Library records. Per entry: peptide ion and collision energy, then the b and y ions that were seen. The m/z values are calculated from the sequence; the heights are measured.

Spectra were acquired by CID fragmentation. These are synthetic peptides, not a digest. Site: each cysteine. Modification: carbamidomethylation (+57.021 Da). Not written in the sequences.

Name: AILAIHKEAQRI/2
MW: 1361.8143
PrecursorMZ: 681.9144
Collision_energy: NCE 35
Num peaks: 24
288.203 30 y2
298.213 210 b3
369.250 260 b4
374.247 10 b7^2
416.262 30 y3
441.251 230 y7^2
474.287 20 b9^2
482.334 100 b5
487.299 250 y4
497.793 80 y8^2
533.312 320 y9^2
589.854 480 y10^2
616.341 779 y5
619.393 250 b6
646.396 90 y11^2
744.436 490 y6
747.488 120 b7
876.530 100 b8
881.495 999 y7
947.567 40 b9
994.579 270 y8
1065.616 110 y9
1075.626 70 b10
1178.700 40 y10

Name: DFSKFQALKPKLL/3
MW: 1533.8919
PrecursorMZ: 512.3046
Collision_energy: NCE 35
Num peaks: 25
235.670 57 y4^2
245.186 86 y2
263.103 86 b2
373.281 57 y3
412.701 29 b7^2
455.808 114 y8^2
469.243 314 b8^2
470.334 343 y4
478.230 29 b4
529.342 143 y9^2
581.816 57 b10^2
593.390 228 y10^2
598.429 171 y5
625.298 29 b5
636.906 999 y11^2
645.864 371 b11^2
702.406 400 b12^2
710.440 86 y12^2
711.513 314 y6
753.357 29 b6
782.550 86 y7
824.394 86 b7
937.478 114 b8
1057.677 29 y9
1065.573 29 b9

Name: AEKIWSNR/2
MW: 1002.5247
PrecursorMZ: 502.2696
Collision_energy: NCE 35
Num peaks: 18
175.119 110 y1
201.087 60 b2
289.162 30 y2
314.676 150 b5^2
329.182 130 b3
338.182 10 y5^2
358.192 30 b6^2
376.194 190 y3
402.230 509 y6^2
415.214 30 b7^2
442.266 480 b4
466.751 100 y7^2
562.273 999 y4
628.345 140 b5
675.357 559 y5
715.377 20 b6
803.452 90 y6
829.420 40 b7

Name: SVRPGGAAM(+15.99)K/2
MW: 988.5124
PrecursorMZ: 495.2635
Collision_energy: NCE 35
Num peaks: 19
147.113 82 y1
187.108 82 b2
294.148 229 y2
313.174 33 b7^2
343.209 786 b3
348.693 262 b8^2
365.185 131 y3
402.213 246 y8^2
422.211 540 b9^2
436.222 65 y4
440.262 49 b4
451.747 82 y9^2
550.265 33 y6
554.305 98 b6
625.342 311 b7
647.318 770 y7
696.379 999 b8
803.419 115 y8
843.414 786 b9

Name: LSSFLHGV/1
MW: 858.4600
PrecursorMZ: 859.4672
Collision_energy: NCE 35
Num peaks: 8
312.167 350 y3
425.251 70 y4
435.224 20 b4
548.308 60 b5
572.319 120 y5
659.351 190 y6
685.367 999 b6
742.388 470 b7

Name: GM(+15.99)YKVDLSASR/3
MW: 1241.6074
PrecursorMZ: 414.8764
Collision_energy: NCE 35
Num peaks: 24
131.579 20 y2^2
175.119 40 y1
205.064 110 b2
210.614 170 y4^2
262.151 200 y2
267.156 100 y5^2
324.669 20 y6^2
333.188 360 y3
355.663 200 b6^2
368.127 40 b3
374.203 20 y7^2
420.220 320 y4
438.251 70 y8^2
455.721 250 b8^2
491.239 60 b9^2
496.222 30 b4
519.783 999 y9^2
533.304 100 y5
534.755 30 b10^2
595.291 40 b5
648.331 30 y6
710.318 180 b6
747.400 20 y7
823.402 100 b7

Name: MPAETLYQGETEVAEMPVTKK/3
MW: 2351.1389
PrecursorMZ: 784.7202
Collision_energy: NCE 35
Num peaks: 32
300.138 100 b3
376.255 67 y3
416.733 133 y7^2
429.180 100 b4
452.252 67 y8^2
501.786 67 y9^2
530.228 200 b5
572.377 300 y5
616.831 100 y11^2
643.312 166 b6
681.353 100 y12^2
703.417 399 y6
709.863 266 y13^2
773.893 200 y14^2
806.375 67 b7
832.460 300 y7
855.424 932 y15^2
903.497 500 y8
911.966 533 y16^2
934.434 200 b8
962.490 999 y17^2
991.455 67 b9
1002.565 233 y9
1027.012 366 y18^2
1062.530 932 y19^2
1103.524 100 b20^2
1111.057 832 y20^2
1120.498 133 b10
1131.608 67 y10
1221.546 67 b11
1232.656 67 y11
1350.588 100 b12

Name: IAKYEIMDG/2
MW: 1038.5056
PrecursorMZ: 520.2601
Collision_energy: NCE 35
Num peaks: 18
185.128 80 b2
191.066 220 y2
313.223 30 b3
322.107 180 y3
359.710 30 b6^2
425.231 60 b7^2
428.199 20 y7^2
435.191 140 y4
463.718 70 y8^2
476.287 80 b4
482.744 999 b8^2
564.233 30 y5
605.329 230 b5
718.413 390 b6
727.297 140 y6
849.454 699 b7
855.392 390 y7
926.429 150 y8

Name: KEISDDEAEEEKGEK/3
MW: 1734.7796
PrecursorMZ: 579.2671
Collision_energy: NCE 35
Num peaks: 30
231.140 31 y4^2
258.145 21 b2
287.148 21 b5^2
295.661 21 y5^2
333.177 62 y3
360.182 31 y6^2
371.229 41 b3
424.703 51 y7^2
444.701 21 b8^2
458.261 10 b4
460.222 268 y8^2
461.272 72 y4
509.222 10 b9^2
524.743 185 y9^2
582.257 103 y10^2
590.314 51 y5
639.770 165 y11^2
683.286 855 y12^2
688.315 51 b6
702.312 41 b12^2
719.357 124 y6
730.823 51 b13^2
739.828 999 y13^2
795.344 155 b14^2
804.350 82 y14^2
817.357 21 b7
848.400 93 y7
919.437 51 y8
1017.437 10 b9
1048.479 10 y9

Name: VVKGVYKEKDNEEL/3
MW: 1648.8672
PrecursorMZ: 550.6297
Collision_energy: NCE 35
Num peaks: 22
199.144 50 b2
261.145 10 y2
384.261 10 b4
387.747 20 b7^2
452.269 50 b8^2
483.329 50 b5
502.748 20 y8^2
504.230 30 y4
516.316 40 b9^2
573.830 70 b10^2
584.280 20 y9^2
630.851 30 b11^2
633.814 20 y10^2
646.392 60 b6
662.325 180 y11^2
695.372 130 b12^2
726.372 959 y12^2
747.352 30 y6
759.894 999 b13^2
774.487 20 b7
775.907 90 y13^2
876.395 50 y7

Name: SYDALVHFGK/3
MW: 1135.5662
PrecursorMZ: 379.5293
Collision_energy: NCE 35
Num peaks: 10
251.103 80 b2
350.711 40 y6^2
351.203 50 y3
366.130 20 b3
386.229 50 y7^2
443.743 999 y8^2
488.262 30 y4
525.274 50 y9^2
587.330 40 y5
700.414 10 y6

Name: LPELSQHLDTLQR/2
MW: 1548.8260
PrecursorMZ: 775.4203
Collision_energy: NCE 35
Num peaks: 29
303.178 40 y2
340.187 180 b3
416.262 70 y3
441.743 60 y7^2
453.271 70 b4
517.309 659 y4
540.303 80 b5
549.289 70 y9^2
567.793 20 b10^2
605.831 410 y10^2
624.335 40 b11^2
632.336 470 y5
668.361 110 b6
670.352 250 y11^2
688.364 30 b12^2
718.878 999 y12^2
745.420 490 y6
805.420 230 b7
882.479 809 y7
918.504 260 b8
1010.538 260 y8
1033.531 549 b9
1097.570 629 y9
1134.579 60 b10
1210.654 250 y10
1247.663 60 b11
1339.696 170 y11
1375.722 140 b12
1436.749 10 y12

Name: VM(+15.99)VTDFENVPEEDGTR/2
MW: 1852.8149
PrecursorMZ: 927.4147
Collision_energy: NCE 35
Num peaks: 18
333.188 20 y3
448.215 20 y4
562.254 20 b5
577.258 20 y5
706.300 20 y6
709.323 30 b6
803.353 999 y7
804.363 260 y14^2
838.365 50 b7
902.421 80 y8
952.408 50 b8
1016.464 110 y9
1051.476 490 b9
1145.507 70 y10
1292.575 60 y11
1407.602 40 y12
1508.650 40 y13
1607.718 30 y14

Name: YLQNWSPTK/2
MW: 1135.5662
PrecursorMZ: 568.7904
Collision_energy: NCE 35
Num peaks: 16
248.160 30 y2
277.155 260 b2
345.213 340 y3
405.213 160 b3
430.717 260 y7^2
432.245 679 y4
487.259 40 y8^2
519.256 100 b4
618.325 190 y5
705.336 300 b5
732.367 559 y6
792.367 140 b6
860.426 999 y7
889.420 20 b7
973.510 60 y8
990.468 50 b8